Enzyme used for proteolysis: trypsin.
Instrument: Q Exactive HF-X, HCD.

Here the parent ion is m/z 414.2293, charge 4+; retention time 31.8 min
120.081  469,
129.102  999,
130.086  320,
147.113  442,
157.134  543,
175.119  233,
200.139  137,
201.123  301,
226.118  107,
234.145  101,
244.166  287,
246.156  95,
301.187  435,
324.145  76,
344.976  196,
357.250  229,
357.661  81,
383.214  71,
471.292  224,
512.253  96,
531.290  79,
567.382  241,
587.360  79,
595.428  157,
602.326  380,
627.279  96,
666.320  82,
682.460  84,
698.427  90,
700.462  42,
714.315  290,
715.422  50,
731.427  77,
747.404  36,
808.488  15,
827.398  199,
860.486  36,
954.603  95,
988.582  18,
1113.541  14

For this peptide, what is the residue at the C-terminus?
Lysine, K.

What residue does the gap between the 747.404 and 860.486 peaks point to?
A gap of 113.082 fits leucine or isoleucine (L/I), residue mass 113.084.

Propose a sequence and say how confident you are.
KAEEAHKIFEGLGPK
Est. probability: 99%

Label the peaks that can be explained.
imm. F 120.081
y1-H2O+ 129.102
y1-NH3+ 130.086
y1+ 147.113
b2+ 200.139
y2+ 244.166
y3+ 301.187
y5+ 471.292
b6+ 666.320
y7+ 747.404
y8+ 860.486
y9+ 988.582

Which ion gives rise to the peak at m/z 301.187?
m/z 301.187 is identified as y3+, representing the last 3 residues (GPK), charge 1+.

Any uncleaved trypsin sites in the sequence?
Missed sites: 2, after K1 and K7.

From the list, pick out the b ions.
b2 and b6.